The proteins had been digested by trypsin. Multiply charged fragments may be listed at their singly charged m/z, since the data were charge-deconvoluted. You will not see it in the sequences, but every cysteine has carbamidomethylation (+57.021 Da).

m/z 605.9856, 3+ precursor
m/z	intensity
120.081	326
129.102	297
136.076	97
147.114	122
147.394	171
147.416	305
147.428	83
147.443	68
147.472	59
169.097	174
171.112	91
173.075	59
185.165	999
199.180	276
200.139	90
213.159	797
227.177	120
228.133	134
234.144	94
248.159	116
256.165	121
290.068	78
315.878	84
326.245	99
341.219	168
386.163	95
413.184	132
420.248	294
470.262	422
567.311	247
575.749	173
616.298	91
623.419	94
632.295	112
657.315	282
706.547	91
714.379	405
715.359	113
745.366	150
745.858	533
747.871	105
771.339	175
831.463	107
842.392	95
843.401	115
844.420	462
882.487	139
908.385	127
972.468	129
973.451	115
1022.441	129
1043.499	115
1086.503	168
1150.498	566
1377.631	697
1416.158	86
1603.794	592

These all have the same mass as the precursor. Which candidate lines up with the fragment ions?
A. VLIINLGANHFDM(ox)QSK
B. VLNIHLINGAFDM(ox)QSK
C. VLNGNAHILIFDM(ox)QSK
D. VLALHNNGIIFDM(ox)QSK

VLIINLGANHFDM(ox)QSK, labeled A.

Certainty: 0.99
Marked peaks: {"y1+ +K": 147.114, "y2+ +S": 234.144, "y6+": 771.339, "y7+ +H": 908.385, "y8+ +N": 1022.441, "y10+ +GA": 1150.498, "y10++": 575.749, "y11++ +L": 632.295, "y12+ +N": 1377.631, "y13++ +I": 745.858, "y14+ +I": 1603.794, "b2+ +VL": 213.159, "b3+ +I": 326.245, "y1-H2O+": 129.102, "y10-CH4SO+": 1086.503, "a2+": 185.165, "LG internal": 171.112, "LI-CO internal": 199.180, "IN-CO internal": 200.139, "LI internal": 227.177, "IN internal": 228.133, "IIN internal": 341.219, "imm F": 120.081}